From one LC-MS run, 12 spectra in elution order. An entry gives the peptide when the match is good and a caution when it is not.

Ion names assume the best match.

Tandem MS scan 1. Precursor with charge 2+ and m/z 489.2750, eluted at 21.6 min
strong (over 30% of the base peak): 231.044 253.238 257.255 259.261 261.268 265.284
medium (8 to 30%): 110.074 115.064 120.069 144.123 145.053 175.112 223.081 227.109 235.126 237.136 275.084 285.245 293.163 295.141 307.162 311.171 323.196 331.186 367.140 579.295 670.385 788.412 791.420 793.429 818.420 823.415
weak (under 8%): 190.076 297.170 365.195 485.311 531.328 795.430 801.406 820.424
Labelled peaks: no ion series assigned
Likeliest peptide: no reliable match
Measured neutral mass: 976.535 Da

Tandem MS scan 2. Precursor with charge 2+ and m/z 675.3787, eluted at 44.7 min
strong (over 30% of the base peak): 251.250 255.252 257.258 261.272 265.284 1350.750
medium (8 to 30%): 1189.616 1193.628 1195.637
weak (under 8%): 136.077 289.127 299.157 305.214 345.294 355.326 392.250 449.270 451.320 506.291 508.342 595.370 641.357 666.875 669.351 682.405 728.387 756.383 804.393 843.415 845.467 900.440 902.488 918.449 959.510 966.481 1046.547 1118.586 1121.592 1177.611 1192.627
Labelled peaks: no ion series assigned
Likeliest peptide: no reliable match
Measured neutral mass: 1348.743 Da
Seems to contain ions of: (tmtpro)-SGGYSSGK(tmtpro) (2+, m/z 675.88): b2+ 449.270, y1+ 451.320, b3+ 506.291, y2+ 508.342, y3+ 595.370, b4+ 669.351, y4+ 682.405, b5+ 756.383, b6+ 843.415, y5+ 845.467, b7+ 900.440, y6+ 902.488, y7+ 959.510

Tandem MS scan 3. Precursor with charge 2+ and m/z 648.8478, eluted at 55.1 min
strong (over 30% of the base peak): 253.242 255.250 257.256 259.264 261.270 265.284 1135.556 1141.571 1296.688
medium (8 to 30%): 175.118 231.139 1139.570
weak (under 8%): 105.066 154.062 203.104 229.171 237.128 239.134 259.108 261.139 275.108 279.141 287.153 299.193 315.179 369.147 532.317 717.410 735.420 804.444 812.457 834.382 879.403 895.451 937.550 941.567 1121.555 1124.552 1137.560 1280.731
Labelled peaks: [(175.118, "y1+ +R"), (879.403, "y7+"), (735.420, "b4+"), (895.451, "b5+ +C(cam)"), (717.410, "b4-H2O+"), (1296.688, "prec+")]
Likeliest peptide: (tmtpro)-LTESC(cam)VQR, 75%
Measured neutral mass: 1295.681 Da

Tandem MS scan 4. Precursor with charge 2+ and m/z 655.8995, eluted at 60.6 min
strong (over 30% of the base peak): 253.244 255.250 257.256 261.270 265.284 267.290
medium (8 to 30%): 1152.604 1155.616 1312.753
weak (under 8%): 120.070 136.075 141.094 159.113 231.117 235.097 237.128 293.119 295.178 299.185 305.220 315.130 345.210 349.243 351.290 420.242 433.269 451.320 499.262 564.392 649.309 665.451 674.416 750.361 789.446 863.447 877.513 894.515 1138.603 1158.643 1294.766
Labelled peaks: [(451.320, "y1+ +K(tmtpro)"), (789.446, "b5+")]
Likeliest peptide: (tmtpro)-LAGENAK(tmtpro), 25%
Measured neutral mass: 1309.784 Da

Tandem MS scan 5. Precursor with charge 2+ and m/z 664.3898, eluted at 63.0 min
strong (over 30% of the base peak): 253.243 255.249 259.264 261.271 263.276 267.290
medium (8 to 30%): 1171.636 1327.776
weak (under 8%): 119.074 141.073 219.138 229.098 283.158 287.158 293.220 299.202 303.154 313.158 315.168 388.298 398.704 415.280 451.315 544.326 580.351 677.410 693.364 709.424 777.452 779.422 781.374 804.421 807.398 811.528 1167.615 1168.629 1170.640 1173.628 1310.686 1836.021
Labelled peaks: no ion series assigned
Likeliest peptide: unknown
Measured neutral mass: 1326.765 Da

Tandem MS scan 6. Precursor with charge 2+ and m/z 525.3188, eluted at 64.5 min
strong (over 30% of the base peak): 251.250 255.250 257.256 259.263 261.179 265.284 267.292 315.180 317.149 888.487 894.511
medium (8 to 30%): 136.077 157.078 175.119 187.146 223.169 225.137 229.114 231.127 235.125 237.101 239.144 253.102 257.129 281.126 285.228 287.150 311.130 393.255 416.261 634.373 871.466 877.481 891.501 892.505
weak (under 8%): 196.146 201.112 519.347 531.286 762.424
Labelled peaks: [(175.119, "y1+ +R"), (416.261, "y4+ +IAG"), (531.286, "y5+ +D"), (519.347, "b2+ +(tmtpro)-TL"), (634.373, "b3+ +D")]
Likeliest peptide: (tmtpro)-TLDIAGR, 50%
Measured neutral mass: 1048.623 Da

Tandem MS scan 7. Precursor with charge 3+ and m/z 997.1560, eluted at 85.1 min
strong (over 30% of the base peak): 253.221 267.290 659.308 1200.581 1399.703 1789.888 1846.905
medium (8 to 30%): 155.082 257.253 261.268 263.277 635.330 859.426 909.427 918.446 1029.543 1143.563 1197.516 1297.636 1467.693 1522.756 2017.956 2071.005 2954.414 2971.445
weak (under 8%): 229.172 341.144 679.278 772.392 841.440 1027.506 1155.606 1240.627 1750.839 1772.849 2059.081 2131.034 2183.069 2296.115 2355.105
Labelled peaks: no ion series assigned
Likeliest peptide: not identified
Measured neutral mass: 2988.446 Da

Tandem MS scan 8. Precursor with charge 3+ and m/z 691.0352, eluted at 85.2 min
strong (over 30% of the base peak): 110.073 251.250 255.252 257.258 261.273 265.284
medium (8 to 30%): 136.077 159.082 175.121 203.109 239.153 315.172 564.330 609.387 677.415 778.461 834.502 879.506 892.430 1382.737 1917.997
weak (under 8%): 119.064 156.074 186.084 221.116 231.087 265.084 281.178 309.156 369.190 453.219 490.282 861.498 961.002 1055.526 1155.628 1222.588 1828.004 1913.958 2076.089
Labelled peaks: no ion series assigned
Likeliest peptide: unassigned
Measured neutral mass: 2070.084 Da

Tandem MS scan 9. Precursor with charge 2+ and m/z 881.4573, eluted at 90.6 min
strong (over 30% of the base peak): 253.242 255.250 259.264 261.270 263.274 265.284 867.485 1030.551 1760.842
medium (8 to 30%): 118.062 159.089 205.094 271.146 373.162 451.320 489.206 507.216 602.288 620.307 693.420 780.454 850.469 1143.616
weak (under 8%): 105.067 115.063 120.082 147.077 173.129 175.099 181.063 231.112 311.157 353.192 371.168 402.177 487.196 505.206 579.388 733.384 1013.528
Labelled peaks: no ion series assigned
Likeliest peptide: unknown
Measured neutral mass: 1760.900 Da

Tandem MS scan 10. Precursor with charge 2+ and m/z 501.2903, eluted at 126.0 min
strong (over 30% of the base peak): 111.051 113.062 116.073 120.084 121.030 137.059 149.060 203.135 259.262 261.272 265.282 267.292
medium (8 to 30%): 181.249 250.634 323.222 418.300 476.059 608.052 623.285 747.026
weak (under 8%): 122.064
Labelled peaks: no ion series assigned
Likeliest peptide: no reliable match
Measured neutral mass: 1000.566 Da

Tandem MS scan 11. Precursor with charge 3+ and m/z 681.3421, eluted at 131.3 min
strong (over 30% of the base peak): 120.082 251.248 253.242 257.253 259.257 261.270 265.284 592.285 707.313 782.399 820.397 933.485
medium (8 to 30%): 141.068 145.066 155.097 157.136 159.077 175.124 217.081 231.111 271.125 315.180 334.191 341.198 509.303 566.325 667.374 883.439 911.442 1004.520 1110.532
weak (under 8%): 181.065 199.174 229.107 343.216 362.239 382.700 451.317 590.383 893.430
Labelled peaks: no ion series assigned
Likeliest peptide: not identified
Measured neutral mass: 2041.004 Da
Seems to contain ions of: (tmtpro)-GFGTDEQAIIDC(cam)LGSR (3+, m/z 681.68): b2+ 509.303, b3+ 566.325, y5+ 592.285, b4+ 667.374, y6+ 707.313, b5+ 782.399, y7+ 820.397, b6+ 911.442, y8+ 933.485, y9+ 1004.520, b8+ 1110.532

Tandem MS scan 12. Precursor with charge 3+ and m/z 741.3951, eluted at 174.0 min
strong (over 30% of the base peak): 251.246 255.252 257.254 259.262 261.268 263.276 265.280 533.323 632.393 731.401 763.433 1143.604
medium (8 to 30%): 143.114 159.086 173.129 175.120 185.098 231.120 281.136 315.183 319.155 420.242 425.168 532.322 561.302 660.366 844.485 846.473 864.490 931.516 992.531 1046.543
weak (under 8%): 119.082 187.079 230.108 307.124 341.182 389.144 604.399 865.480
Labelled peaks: no ion series assigned
Likeliest peptide: none found
Measured neutral mass: 2221.163 Da

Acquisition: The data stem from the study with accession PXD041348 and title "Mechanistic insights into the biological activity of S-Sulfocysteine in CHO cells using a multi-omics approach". The sample was obtained from Cricetulus griseus. Experimental condition: run type: fraction series; strain: CHO-K1 GS; material: cells; extract: tryptic peptides, high pH reversed-phase fraction; fraction: fraction 2. Protein cleavage by trypsin. These spectra were measured on timsTOF Pro.